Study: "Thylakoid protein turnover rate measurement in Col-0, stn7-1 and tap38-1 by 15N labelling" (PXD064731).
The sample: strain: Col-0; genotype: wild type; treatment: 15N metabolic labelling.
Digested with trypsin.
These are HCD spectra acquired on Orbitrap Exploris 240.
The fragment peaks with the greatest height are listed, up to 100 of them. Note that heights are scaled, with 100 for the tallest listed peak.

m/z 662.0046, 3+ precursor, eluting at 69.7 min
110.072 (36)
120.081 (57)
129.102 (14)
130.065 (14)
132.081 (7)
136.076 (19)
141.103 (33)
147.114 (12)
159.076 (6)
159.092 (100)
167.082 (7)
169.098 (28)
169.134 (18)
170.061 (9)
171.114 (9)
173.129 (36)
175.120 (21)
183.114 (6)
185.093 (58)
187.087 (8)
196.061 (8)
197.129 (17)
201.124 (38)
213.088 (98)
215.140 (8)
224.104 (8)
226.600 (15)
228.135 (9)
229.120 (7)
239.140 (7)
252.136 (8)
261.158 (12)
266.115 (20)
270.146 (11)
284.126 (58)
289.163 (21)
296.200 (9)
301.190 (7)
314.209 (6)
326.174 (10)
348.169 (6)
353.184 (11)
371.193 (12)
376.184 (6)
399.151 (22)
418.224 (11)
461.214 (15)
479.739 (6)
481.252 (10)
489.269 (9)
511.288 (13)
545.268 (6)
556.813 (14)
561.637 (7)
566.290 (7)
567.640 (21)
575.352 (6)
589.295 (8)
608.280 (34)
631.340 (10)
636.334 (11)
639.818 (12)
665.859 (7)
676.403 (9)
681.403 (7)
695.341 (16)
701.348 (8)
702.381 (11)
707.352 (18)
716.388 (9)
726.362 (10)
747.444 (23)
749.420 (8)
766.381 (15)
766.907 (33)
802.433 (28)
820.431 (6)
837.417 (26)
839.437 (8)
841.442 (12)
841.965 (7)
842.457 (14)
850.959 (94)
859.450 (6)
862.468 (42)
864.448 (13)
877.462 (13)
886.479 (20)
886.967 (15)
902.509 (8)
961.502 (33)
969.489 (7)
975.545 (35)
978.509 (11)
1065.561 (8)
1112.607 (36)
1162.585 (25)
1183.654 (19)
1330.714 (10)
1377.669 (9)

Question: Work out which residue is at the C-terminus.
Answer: The residue is lysine (K).

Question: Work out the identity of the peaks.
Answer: imm H (110.07), imm F (120.08), y1-H2O+ (129.10), y1+ (147.11), imm W (159.09), y2+ (261.16), int LTV-H2O (296.20), int LTV (314.21), int PDL (326.17), b6++ (348.17), int VEAA (371.19), y3+ (376.18), y8++ (481.25), y4+ (489.27), b5+ (566.29), y5+ (636.33), b6+ (695.34), y12-NH3++ (701.35), y6+ (749.42), b7+ (766.38), b8+ (837.42), y7+ (864.45), y8+ (961.50)

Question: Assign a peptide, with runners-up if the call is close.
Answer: HDLTVEAAWPDLFLDNK
Reliability: near certain

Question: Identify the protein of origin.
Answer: Expressed protein (At2g44640, O80503), residues 178 to 194 (not unique: other genes encoding it, 1).

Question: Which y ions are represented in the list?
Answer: y1, y2, y3, y4, y5, y6, y7 and y8.

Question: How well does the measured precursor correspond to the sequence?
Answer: The error is +9.2 ppm relative to the theoretical m/z of 661.9985.